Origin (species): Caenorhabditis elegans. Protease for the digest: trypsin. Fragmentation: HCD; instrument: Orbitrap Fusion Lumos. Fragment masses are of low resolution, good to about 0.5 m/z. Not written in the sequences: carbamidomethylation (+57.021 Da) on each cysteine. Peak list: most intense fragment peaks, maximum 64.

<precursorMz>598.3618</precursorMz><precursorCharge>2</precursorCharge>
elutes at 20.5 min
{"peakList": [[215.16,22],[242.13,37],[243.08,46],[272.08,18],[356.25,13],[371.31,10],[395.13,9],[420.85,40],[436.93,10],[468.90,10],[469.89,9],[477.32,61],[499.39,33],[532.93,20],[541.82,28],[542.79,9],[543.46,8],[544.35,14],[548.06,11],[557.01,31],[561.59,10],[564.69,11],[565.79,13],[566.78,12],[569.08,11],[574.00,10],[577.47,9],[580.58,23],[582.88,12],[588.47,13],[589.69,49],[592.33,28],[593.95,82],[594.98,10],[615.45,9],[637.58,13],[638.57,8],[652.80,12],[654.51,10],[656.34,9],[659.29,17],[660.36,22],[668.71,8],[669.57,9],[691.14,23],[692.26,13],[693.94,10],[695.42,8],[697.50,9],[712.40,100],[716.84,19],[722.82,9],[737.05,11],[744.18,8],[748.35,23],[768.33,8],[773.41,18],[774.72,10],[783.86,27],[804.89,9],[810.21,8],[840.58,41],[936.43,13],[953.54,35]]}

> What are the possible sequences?
IELKNVQVPR (99%)

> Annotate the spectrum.
y(2)	272.08
y(3)	371.31
y(4)	499.39
y(6)	712.40
y(7)	840.58
y(7)++	420.85
y(8)	953.54
y(8)++	477.32
y(9)++	541.82
b(2)	243.08
b(3)	356.25
b(6)	697.50
y(6)-NH3	695.42
a(2)	215.16
parent-H2O++	589.69

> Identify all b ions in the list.
b2, b3 and b6.

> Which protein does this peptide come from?
Vitellogenin-2 (vit-2, P05690), residues 1278 to 1287.